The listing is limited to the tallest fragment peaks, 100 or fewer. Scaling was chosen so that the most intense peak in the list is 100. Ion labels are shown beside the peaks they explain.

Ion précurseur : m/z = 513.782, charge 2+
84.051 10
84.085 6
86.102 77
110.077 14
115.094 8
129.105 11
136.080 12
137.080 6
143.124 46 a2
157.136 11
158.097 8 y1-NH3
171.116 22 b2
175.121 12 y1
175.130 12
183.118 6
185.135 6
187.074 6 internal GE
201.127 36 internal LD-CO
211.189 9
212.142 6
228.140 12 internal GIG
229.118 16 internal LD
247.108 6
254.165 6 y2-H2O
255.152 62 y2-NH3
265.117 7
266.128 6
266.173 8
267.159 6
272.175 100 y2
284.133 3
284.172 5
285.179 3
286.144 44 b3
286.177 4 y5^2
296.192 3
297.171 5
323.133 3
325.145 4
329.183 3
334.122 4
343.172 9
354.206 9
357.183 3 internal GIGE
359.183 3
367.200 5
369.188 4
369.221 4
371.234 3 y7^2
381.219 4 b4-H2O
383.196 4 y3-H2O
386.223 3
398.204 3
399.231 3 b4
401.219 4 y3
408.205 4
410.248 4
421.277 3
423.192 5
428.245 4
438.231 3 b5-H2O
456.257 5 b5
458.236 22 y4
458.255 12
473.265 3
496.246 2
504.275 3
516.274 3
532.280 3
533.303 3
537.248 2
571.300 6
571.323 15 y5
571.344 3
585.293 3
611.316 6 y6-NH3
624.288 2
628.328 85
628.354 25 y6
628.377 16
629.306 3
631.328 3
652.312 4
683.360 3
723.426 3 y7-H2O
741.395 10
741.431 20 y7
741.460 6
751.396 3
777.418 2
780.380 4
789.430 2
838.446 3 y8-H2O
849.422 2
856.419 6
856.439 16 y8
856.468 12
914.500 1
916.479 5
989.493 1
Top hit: GLDLGIGEPR, probability 99%
Monoisotopic mass: 1025.5506 Da
Intensity explained: 49%
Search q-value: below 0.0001
Precursor neutral mass: 1025.549 Da

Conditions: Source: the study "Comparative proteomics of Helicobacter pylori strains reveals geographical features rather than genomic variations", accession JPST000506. Recorded for this sample: organism: Helicobacter pylori. The enzyme used for digestion was trypsin.